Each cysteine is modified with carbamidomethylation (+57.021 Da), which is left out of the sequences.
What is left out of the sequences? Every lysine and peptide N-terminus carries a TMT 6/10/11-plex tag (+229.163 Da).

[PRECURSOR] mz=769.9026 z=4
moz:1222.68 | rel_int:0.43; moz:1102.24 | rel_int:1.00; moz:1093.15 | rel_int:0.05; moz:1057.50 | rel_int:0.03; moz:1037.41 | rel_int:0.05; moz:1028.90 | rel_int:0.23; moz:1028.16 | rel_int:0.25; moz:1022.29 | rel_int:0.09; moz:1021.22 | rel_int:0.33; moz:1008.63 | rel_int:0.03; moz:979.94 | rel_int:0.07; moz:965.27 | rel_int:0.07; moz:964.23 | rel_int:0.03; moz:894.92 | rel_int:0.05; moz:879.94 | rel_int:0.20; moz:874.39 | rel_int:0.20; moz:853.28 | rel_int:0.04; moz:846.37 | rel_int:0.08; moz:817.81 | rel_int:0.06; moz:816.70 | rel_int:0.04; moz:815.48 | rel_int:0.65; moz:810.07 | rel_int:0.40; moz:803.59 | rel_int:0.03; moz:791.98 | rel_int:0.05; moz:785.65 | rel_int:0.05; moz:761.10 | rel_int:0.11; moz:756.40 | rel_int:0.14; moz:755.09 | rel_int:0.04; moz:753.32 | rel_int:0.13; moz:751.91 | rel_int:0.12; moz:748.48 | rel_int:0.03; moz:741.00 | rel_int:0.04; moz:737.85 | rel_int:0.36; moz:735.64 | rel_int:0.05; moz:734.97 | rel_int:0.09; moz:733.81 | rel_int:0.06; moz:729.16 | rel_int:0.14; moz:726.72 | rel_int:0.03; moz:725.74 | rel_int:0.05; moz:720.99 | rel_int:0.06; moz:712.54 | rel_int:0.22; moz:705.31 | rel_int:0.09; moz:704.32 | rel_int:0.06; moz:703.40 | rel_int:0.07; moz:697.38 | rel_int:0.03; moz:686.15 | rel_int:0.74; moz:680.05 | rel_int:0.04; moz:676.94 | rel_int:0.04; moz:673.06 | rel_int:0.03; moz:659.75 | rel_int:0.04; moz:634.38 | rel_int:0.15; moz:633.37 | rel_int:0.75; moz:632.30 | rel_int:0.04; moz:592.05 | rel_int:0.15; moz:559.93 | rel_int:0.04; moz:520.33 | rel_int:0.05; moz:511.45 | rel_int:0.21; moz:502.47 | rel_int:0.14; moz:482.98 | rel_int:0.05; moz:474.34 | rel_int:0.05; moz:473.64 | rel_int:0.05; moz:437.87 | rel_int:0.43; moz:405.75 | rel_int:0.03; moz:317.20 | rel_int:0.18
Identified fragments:
* 1102.24 = b20++
* 633.37 = y4
* 686.15 = y17+++
* 1222.68 = b23++
* 437.87 = y7++
* 810.07 = b7
* 1021.22 = b10
* 1028.16 = y17++ or b19-H2O++
* 874.39 = y7
* 879.94 = b15++
* 317.20 = y4++
* 634.38 = y4 isotope
* 756.40 = y20+++
* 753.32 = b6
* 761.10 = y6
* 1022.29 = b10 isotope
* 979.94 = y16++
* 965.27 = b17++
* 894.92 = y14++
* 520.33 = y3
* 1037.41 = b19++
* 659.75 = y12++
* 964.23 = b9
Peptide: GPSGPQGPGGPP[Oxidation]GP[Oxidation]KGNSGEP[Oxidation]GAP[Oxidation]GSK, 70%

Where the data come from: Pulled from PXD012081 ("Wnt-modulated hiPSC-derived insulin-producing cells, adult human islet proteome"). Sample organism: Homo sapiens. Conditions of this sample: run type: fraction series; material: hiPSC-derived pancreatic endocrine cells and adult pancreatic islets (mixed in TMT pool); extract: basic pH reversed-phase peptide fraction. The protein sample was treated with trypsin for digestion. The mass spectrometer used was Orbitrap Fusion, with CID as the fragmentation method. Fragment tolerance: 0.5 m/z.